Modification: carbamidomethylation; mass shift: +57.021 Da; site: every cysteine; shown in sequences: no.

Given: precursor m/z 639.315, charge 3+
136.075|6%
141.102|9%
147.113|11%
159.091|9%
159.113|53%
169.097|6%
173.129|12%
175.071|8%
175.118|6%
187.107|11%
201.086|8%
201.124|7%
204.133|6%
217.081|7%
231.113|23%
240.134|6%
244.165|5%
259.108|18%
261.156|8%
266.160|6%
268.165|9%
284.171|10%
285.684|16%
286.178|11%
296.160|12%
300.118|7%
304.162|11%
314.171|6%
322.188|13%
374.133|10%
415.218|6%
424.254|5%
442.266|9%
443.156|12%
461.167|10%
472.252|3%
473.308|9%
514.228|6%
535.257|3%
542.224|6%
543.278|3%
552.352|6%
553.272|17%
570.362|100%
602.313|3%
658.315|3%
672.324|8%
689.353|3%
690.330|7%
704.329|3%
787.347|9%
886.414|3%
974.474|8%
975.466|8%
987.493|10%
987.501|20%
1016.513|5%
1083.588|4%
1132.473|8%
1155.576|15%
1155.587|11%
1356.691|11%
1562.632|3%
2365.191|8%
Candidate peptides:
  [Gln->pyro-Glu]-QFDSVDEKAEVDPPTKK | confident
PTMs: cyclisation to pyroglutamate on the N-terminus | Elemental formula: C84H130N20O31 | Theoretical neutral mass: 1914.9211 Da | Intensity explained: 38% | Bonds covered: 8 of 16 | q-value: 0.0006 | Protein's organism: Verticillium dahliae
Annotated peaks:
136.075|6% "?"
141.102|9% "?"
147.113|11% "y1"
159.091|9% "?"
159.113|53% "?"
169.097|6% "?"
173.129|12% "?"
175.071|8% "?"
175.118|6% "?"
187.107|11% "?"
201.086|8% "?"
201.124|7% "?"
204.133|6% "?"
217.081|7% "?"
231.113|23% "a2"
240.134|6% "?"
244.165|5% "?"
259.108|18% "b2"
261.156|8% "?"
266.160|6% "?"
268.165|9% "?"
284.171|10% "?"
285.684|16% "y5(2+)"
286.178|11% "?"
296.160|12% "internal PPT"
300.118|7% "?"
304.162|11% "?"
314.171|6% "?"
322.188|13% "?"
374.133|10% "b3"
415.218|6% "?"
424.254|5% "internal PPTK"
442.266|9% "?"
443.156|12% "b4-H2O"
461.167|10% "b4"
472.252|3% "?"
473.308|9% "y4"
514.228|6% "?"
535.257|3% "?"
542.224|6% "b5-H2O"
543.278|3% "?"
552.352|6% "y5-H2O"
553.272|17% "?"
570.362|100% "y5"
602.313|3% "?"
658.315|3% "?"
672.324|8% "?"
689.353|3% "?"
690.330|7% "?"
704.329|3% "?"
787.347|9% "?"
886.414|3% "?"
974.474|8% "?"
975.466|8% "?"
987.493|10% "?"
987.501|20% "?"
1016.513|5% "?"
1083.588|4% "?"
1132.473|8% "b10"
1155.576|15% "?"
1155.587|11% "?"
1356.691|11% "y12"
1562.632|3% "?"
2365.191|8% "?"

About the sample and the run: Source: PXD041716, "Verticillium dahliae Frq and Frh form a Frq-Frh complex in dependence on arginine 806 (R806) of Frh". Biological source: Verticillium dahliae JR2. The study tests whether the clock proteins Frq and Frh of the plant pathogenic fungus Verticillium dahliae form a complex, and whether this depends on arginine 806 of Frh. GFP pull-downs from strains expressing Frh-GFP or Frh(R806H)-GFP were compared with a wild-type control carrying free GFP, in three biological replicates. Enzyme: trypsin. Acquisition was done on Q Exactive HF. These are deconvoluted peaks, so an ion of higher charge, the precursor included, can appear at its 1+ m/z.